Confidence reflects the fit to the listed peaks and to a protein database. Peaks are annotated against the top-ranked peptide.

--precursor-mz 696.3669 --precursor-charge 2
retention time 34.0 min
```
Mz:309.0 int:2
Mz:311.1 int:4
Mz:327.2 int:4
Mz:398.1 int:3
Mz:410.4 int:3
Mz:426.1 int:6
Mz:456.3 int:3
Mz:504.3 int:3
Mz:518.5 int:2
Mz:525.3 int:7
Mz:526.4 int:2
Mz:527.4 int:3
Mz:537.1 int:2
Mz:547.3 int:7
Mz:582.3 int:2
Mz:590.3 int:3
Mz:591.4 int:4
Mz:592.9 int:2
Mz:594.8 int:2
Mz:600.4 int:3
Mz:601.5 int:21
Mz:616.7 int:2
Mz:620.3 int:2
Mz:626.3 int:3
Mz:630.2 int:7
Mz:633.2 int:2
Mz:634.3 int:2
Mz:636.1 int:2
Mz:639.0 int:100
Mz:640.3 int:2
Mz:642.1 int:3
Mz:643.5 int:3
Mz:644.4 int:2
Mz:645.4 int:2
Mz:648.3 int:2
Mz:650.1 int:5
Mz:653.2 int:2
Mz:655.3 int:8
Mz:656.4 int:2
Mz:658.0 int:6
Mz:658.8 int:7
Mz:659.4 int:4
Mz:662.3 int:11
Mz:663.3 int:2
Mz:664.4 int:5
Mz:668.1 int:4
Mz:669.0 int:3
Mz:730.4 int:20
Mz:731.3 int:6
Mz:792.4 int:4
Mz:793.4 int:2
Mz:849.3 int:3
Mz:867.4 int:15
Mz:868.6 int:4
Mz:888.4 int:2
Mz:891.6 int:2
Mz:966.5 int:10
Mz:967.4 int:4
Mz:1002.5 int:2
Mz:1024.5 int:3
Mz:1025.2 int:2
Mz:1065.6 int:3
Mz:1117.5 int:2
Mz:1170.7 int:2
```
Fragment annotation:
* 504.3 = y5
* 730.4 = y7 +PE
* 867.4 = y8 +H
* 966.5 = y9 +V
* 1065.6 = y10 +V
* 590.3 = y11 2+ +N
* 639.0 = y12 2+ +P
* 327.2 = b3 +DPN
* 426.1 = b4 +V
* 525.3 = b5 +V
* 662.3 = b6 +H
* 888.4 = b8 +PE
* 1117.5 = b10 +TK
* 309.0 = b3-H2O
* 398.1 = a4
* 634.3 = a6
* 526.4 = b5 iso1
* 663.3 = b6 iso1
* 967.4 = y9 iso1
What it could be:
* DPNVVHPETKAKG - firm, 99%
PTMs: none
Formula: C60H98N18O20
Monoisotopic mass: 1390.7205 Da
Precursor error: -0.9 ppm
Matched intensity: 55%
Bonds covered: 8 of 12
From protein: Inorganic pyrophosphatase (ppa1, P19117)
Stretches of unproven order: P7-E8, T9-K10, A11-G13

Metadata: Derived from Schizosaccharomyces pombe OY26. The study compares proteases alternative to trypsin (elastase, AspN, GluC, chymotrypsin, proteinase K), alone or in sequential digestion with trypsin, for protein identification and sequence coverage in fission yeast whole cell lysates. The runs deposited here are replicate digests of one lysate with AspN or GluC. Recorded for this sample: strain: oy26; material: whole cell lysate; extract: in-gel digest with AspN. The protein sample was treated with Asp-N for digestion. MS instrument: LTQ Orbitrap Elite | fragmentation: CID. The fragment scans are low resolution (about ±0.5 m/z).